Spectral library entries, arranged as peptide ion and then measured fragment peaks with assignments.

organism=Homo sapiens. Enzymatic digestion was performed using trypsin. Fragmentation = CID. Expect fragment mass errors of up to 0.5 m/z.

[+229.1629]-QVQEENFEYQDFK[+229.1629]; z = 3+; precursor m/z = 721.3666
262.20		7 = y2²⁺
358.03		7
376.27		66 = y1
383.75		12 = y4²⁺
456.78		21
465.32		27 = y5²⁺
523.23		62 = y2
524.32		13 = y2+i
527.79		8
541.30		13
552.93		45 = b7²⁺
603.47		23 = y7²⁺
608.91		18
617.25		83 = b8²⁺
618.35		9
632.08		9
638.37		57 = y3
639.49		12 = y3+i
654.97		7
660.57		9 = y8²⁺
685.90		21
689.77		15 = b9-H2O²⁺
695.32		6
697.38		12
699.03		100 = b9²⁺
700.46		23
701.45		6
703.77		44
704.74		8
705.92		15
706.68		8
709.32		21
709.96		16
710.81		7
712.79		12
748.27		10 = y4-H2O
749.57		11
762.82		16 = b10²⁺
763.84		10
766.36		49 = y4
767.47		8 = y4+i
811.62		10
812.49		7
820.27		42 = b11²⁺
820.94		25
843.20		12 = b5
844.42		10
879.66		9
894.04		39 = b12²⁺
895.32		7
900.42		7
901.42		14
929.34		17 = y5
930.40		9 = y5+i
957.27		11 = b6
958.25		12
1104.23		17
1105.24		8
1216.80		8
1233.43		47 = b8
1234.54		26 = b8+i
1235.50		8
1396.50		10 = b9
1397.48		7 = b9+i
Estimated confidence: very high

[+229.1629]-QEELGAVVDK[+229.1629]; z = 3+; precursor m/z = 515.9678
230.23		1
248.17		1
264.04		3
295.70		7 = y3²⁺
314.05		1
343.88		1
345.28		4 = y4²⁺
376.18		13 = y1
380.67		2 = y5²⁺
393.79		1
428.91		12 = b6²⁺
429.73		4
435.86		1
442.13		2
455.23		2
459.98		1
463.25		1
464.80		2
469.78		2 = b7-H2O²⁺
471.18		2
473.22		4 = y2-H2O
477.26		2
478.05		5
478.72		100 = b7²⁺
479.99		3
487.30		1
490.23		4
491.15		48 = y2
492.33		8 = y2+i
493.24		1
494.12		2
497.84		9
499.11		10
500.76		17
501.58		3
504.12		3
504.84		1
506.80		18
509.83		5
527.30		2
528.32		86 = b8²⁺
530.18		1
555.00		1
572.13		3
573.67		1
585.68		10 = b9²⁺ or y9-H2O²⁺
586.87		1
589.31		2
590.24		50 = y3
591.36		6 = y3+i
592.29		2
654.67		1
655.91		1
689.33		3 = y4
729.07		3
786.11		3
802.37		1
828.31		6
856.11		1
857.28		21 = b6
858.24		5 = b6+i
874.33		1
956.36		11 = b7
957.22		3 = b7+i
Estimated confidence: very high